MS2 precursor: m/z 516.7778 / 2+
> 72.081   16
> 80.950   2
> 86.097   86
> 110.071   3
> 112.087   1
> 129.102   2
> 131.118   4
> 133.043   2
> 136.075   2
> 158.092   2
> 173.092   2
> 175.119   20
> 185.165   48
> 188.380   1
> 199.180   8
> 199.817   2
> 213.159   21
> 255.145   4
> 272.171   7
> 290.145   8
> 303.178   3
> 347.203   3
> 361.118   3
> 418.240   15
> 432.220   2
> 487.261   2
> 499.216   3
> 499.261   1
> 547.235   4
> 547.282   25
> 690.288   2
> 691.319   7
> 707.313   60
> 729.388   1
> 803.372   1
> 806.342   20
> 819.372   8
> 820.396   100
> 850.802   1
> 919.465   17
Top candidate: IVLC[Carbamidomethyl]EATAR
Estimated confidence: high
Molecular formula: C43H77N13O14S
Monoisotopic mass: 1031.5434 Da
Precursor mass error: -2.2 ppm
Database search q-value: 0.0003
Source protein: arginine--tRNA ligase (A0A3Q0KM63)
Residues: 437-445
Order not shown by the fragments: T7-A8
Fragment assignments:
m/z 820.396: y7
m/z 86.097: Imm-L/I
m/z 707.313: y6
m/z 185.165: a2
m/z 547.282: y5
m/z 213.159: b2
m/z 175.119: y1
m/z 919.465: y8
m/z 72.081: Imm-V
m/z 418.240: y4
m/z 347.203: y3
m/z 361.118: int(C[Carbamidomethyl]EA)
m/z 158.092: y1-NH3
m/z 690.288: y6-NH3
m/z 133.043: Imm-C(cam)
m/z 173.092: int(AT)
m/z 112.087: Imm-R-NH3
m/z 803.372: y7-NH3

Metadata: Sample origin: Schistosoma mansoni. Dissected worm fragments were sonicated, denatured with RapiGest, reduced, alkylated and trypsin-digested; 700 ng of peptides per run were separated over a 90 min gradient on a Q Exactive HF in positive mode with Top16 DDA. Sample details: material: esophageal fragment of adult worm; time: adult, 45 days after mouse infection. The sample was digested using trypsin. Instrument | Q Exactive HF.